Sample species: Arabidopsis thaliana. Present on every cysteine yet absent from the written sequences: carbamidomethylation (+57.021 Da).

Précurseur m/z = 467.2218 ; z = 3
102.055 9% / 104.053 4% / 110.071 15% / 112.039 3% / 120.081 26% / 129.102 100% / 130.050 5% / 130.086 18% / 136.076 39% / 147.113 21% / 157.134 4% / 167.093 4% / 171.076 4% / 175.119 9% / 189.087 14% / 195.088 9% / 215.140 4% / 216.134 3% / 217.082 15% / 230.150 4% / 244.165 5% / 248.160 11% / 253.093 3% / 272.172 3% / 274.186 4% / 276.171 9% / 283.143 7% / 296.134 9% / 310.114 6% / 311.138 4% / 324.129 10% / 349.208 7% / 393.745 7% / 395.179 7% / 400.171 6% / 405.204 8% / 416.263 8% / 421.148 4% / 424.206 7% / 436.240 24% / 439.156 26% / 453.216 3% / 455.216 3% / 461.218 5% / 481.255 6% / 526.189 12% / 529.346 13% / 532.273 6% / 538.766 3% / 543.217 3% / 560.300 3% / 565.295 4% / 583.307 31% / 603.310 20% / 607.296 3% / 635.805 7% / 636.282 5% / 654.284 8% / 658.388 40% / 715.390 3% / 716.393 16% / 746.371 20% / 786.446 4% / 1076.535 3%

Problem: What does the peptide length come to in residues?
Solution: Length: 12 residues.

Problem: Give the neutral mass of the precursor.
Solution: First m/z − 1.00728, then × 3: 1398.644 Da.

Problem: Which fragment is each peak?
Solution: y1 at 147.113; y2 at 248.160; y3 at 349.208; y4 at 436.240; y5 at 583.307; y6 at 746.371; y8^2+ at 481.255; y9^2+ at 538.766; y10^2+ at 607.296; y10^3+ at 405.204; y11^2+ at 635.805; y11^3+ at 424.206; b1 at 130.050; b3 at 324.129; b4 at 439.156; b5 at 526.189; b6 at 654.284; y1-H2O at 129.102; y1-NH3 at 130.086; y2-H2O at 230.150; y5-H2O at 565.295; b4-H2O at 421.148; b7-H2O^2+ at 400.171; a1 at 102.055; a3 at 296.134; precursor-H2O^3+ at 461.218; internal GH-CO at 167.093; internal ST-H2O at 171.076; internal ST at 189.087; internal GH at 195.088; internal SK at 216.134; internal HD at 253.093; internal YF-CO at 283.143; internal GHD at 310.114; internal YF at 311.138; imm. H at 110.071; imm. F at 120.081; imm. Y at 136.076

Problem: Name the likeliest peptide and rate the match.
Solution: [Acetyl]-SGHDSKYFSTTK 0.99